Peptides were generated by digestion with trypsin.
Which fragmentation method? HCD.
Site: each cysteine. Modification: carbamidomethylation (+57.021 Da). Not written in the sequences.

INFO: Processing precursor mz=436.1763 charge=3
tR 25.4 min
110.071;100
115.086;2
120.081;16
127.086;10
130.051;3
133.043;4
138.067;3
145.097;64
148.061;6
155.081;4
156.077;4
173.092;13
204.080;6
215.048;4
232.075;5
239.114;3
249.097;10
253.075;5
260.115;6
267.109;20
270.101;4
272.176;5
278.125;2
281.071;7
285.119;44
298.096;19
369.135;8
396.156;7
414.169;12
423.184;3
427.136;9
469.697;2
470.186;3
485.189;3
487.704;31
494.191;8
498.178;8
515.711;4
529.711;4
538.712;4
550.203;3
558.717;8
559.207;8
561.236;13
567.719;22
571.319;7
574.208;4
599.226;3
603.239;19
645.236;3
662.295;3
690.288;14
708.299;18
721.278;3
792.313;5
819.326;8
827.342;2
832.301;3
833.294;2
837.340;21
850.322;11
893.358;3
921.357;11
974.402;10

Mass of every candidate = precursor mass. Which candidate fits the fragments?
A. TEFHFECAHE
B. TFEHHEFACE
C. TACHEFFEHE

Answer: C
Compare the matched b and y ions: 7 for A, 4 for B and 14 for C.

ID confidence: 0.99
Fragment matches:
* 148.061 = y1 +E
* 285.119 = y2 +H
* 414.169 = y3 +E
* 561.236 = y4 +F
* 708.299 = y5 +F
* 837.340 = y6 +E
* 974.402 = y7 +H
* 487.704 = y7^2
* 567.719 = y8^2 +C
* 603.239 = y9^2 +A
* 173.092 = b2 +TA
* 470.186 = b4 +CH
* 599.226 = b5 +E
* 893.358 = b7 +FF
* 130.051 = y1-H2O
* 267.109 = y2-H2O
* 396.156 = y3-H2O
* 690.288 = y5-H2O
* 819.326 = y6-H2O
* 558.717 = y8-H2O^2
* 155.081 = b2-H2O
* 145.097 = a2
* 204.080 = int AC-CO
* 232.075 = int AC
* 270.101 = int CH-CO
* 298.096 = int CH
* 369.135 = int ACH
* 498.178 = int ACHE
* 574.208 = int CHEF
* 110.071 = immonium H
* 120.081 = immonium F
* 133.043 = immonium C(cam)